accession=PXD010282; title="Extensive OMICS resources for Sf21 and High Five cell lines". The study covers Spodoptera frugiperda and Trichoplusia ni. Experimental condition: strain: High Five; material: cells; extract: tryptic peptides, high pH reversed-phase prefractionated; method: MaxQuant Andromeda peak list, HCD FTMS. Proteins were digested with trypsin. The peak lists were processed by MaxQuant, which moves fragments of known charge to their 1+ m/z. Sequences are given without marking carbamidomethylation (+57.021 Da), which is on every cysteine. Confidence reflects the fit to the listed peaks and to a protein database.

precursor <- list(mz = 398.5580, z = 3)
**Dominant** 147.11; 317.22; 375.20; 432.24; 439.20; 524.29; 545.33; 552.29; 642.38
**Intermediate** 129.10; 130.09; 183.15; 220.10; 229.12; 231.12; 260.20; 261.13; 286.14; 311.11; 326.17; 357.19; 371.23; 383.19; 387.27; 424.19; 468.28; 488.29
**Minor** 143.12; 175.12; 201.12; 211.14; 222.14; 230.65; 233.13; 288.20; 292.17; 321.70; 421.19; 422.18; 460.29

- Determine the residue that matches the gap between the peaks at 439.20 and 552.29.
  The peaks are 113.09 apart, matching leucine or isoleucine (L/I) with residue mass 113.08.

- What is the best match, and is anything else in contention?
  KYM(ox)LPLDGLK
Estimated confidence: almost certain, 99%
Also possible: none

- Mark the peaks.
  147.11 [y1], 260.20 [y2], 317.22 [y3], 432.24 [y4], 545.33 [y5], 642.38 [y6], 321.70 [y6(2+)], 292.17 [b2], 439.20 [b3], 220.10 [b3(2+)], 552.29 [b4], 129.10 [y1-H2O], 130.09 [y1-NH3], 375.20 [b3-CH4SO], 421.19 [b3-H2O], 422.18 [b3-NH3], 488.29 [b4-CH4SO], 524.29 [a4], 183.15 [int(LP-CO)], 201.12 [int(LD-CO)], 211.14 [int(LP)], 229.12 [int(LD)], 233.13 [int(M(ox)L-CO)], 261.13 [int(M(ox)L)], 311.11 [int(YM(ox))], 326.17 [int(PLD)], 383.19 [int(PLDG)], 424.19 [int(YM(ox)L)]

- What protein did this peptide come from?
  Dynamin (LOC118263130, A0A9R0CVM1, Spodoptera frugiperda), residues 562 to 571; number of other genes with the same peptide: 2.

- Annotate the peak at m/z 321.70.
  It is y6(2+) at m/z 321.70: the last 6 residues (PLDGLK), charge 2+.